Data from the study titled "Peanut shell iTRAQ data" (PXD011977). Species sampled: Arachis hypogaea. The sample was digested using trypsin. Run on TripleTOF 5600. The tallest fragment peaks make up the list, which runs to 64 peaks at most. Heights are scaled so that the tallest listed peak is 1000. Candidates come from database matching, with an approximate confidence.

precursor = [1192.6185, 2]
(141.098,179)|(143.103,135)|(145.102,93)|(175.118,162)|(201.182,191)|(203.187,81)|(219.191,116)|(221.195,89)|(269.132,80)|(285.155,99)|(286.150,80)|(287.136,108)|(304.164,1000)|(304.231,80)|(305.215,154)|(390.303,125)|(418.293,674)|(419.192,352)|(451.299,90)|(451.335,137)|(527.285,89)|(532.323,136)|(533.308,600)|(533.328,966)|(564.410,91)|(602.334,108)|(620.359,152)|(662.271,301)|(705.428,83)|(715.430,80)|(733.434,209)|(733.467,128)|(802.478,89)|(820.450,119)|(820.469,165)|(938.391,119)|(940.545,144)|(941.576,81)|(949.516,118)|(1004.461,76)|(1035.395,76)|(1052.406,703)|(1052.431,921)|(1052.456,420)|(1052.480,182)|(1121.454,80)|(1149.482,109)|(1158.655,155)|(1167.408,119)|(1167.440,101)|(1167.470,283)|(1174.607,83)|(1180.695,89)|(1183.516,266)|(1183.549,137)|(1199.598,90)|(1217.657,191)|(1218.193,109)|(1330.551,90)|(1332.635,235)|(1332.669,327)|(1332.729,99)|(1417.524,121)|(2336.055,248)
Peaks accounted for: 564.41 y2 +IK(itraq8) | 1180.70 y8 | 285.16 b3 +VAN | 527.29 b5 +IE | 1004.46 b10 | 820.45 y12-NH3^2 | 305.22 intact tag
Proposed sequence: VANIESGGEFTVSSAEEIIK(itraq8) (about even, 40%) or (itraq8)-ILQRC(cam)RSEFMVIQDER (less likely, 20%)
Another sequence also explains some of the peaks.